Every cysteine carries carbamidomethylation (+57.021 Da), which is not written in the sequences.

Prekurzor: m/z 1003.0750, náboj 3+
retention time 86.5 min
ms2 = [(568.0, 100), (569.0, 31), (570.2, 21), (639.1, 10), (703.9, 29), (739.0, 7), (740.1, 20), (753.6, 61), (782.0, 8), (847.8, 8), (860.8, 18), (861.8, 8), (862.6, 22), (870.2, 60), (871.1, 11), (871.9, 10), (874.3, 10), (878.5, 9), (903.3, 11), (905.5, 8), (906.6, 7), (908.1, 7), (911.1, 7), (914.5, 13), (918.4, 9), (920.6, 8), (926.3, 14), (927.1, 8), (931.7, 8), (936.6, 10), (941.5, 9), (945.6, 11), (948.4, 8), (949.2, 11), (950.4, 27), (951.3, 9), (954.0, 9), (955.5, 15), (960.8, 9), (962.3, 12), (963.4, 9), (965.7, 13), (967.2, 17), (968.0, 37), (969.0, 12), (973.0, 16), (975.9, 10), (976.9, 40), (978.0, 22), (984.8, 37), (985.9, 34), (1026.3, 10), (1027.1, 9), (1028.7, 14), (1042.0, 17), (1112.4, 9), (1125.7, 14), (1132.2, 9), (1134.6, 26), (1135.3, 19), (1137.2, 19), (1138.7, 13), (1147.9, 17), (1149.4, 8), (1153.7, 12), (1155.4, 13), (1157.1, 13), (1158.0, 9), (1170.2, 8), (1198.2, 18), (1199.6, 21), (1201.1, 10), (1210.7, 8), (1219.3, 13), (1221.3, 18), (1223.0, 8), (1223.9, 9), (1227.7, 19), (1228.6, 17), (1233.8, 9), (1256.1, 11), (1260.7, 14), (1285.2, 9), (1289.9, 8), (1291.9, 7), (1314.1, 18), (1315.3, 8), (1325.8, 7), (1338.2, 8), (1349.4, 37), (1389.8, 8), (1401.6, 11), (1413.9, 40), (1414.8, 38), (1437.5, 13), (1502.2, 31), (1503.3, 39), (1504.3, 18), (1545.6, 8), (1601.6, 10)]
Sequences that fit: {"EDLAALEKDYEEVGMDSGEGEGEGGEEY": "high, 99%"}
Mods: none | Calculated mass: 3006.2084 Da | Error: -1.7 ppm | Share of listed intensity explained: 31% | Bond coverage: 15 of 27 | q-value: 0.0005 | Order not fixed by the main ion series: E1-L3, A5-K8, D9-E11, D16-S17, G20-E21, G22-G24, G25-E26
Matched peaks:
  639.1 b11²⁺
  703.9 b12²⁺
  740.1 y7
  753.6 b13²⁺
  782.0 b14²⁺
  870.2 b8
  871.1 b8 isotope
  908.1 y9-H2O
  926.3 y9
  927.1 y9 isotope
  948.4 b17²⁺
  968.0 b18-H2O²⁺
  976.9 b18²⁺
  1112.4 y11
  1134.6 b21²⁺
  1256.1 b24²⁺
  1289.9 y24²⁺
  1314.1 y13
  1315.3 y13 isotope
  1325.8 y25²⁺
  1349.4 b26²⁺
  1413.9 b27²⁺
  1502.2 y15
  1601.6 y16

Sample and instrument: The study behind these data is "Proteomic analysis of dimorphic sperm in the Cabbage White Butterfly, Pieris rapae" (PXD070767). Organism of origin: Pieris rapae rapae. Sperm from ejaculatory duct separated by panning in PBS with protease inhibitor, pelleted; tryptic peptides on 50 cm PepMap C18, 240 min gradient, Orbitrap Fusion Lumos DDA positive mode, CID MS2; label-free quantification in Proteome Discoverer 2.4. The sample: health: wild-caught adult male. Digestion protease: trypsin. Tandem mass spectra were obtained on Orbitrap Fusion Lumos by means of CID fragmentation. Low-resolution MS/MS; allow 0.5 m/z on fragment masses.